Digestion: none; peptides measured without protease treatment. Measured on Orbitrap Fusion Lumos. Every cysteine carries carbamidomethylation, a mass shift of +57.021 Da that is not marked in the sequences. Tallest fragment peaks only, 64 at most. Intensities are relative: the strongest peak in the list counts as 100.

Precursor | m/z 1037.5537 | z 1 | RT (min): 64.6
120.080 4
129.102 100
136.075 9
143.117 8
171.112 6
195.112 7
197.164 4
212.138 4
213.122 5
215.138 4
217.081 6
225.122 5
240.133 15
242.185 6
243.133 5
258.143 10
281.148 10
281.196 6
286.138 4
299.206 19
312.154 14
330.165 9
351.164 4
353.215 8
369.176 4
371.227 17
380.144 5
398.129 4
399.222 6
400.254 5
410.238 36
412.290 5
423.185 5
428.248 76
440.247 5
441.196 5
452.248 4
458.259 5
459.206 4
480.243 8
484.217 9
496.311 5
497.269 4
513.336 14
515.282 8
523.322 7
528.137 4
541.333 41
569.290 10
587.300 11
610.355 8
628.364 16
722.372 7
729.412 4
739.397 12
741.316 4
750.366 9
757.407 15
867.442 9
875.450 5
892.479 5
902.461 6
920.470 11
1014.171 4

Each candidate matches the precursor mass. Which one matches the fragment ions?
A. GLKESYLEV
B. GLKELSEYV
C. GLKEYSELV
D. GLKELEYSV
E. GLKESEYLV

B. For the b and y ions, the match counts are 6 for A, 9 for B, 5 for C, 6 for D and 6 for E.

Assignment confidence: secure, 99%
Annotation:
y2: 281.148
y7: 867.442
b2: 171.112
b3: 299.206
b4: 428.248
b5: 541.333
b6: 628.364
b7: 757.407
b8: 920.470
b4-18: 410.238
b5-18: 523.322
b6-18: 610.355
b7-18: 739.397
b8-18: 902.461
a2: 143.117
a4: 400.254
a5: 513.336
a7: 729.412
a8: 892.479
int(EL-28): 215.138
int(SE): 217.081
int(EL-18): 225.122
int(KE-18): 240.133
int(LK): 242.185
int(EL): 243.133
int(KE): 258.143
int(ELS-18): 312.154
int(ELS): 330.165
int(LKE-18): 353.215
int(LKE): 371.227
int(SEY): 380.144
int(KELS): 458.259
int(ELSE): 459.206
imm Y: 136.075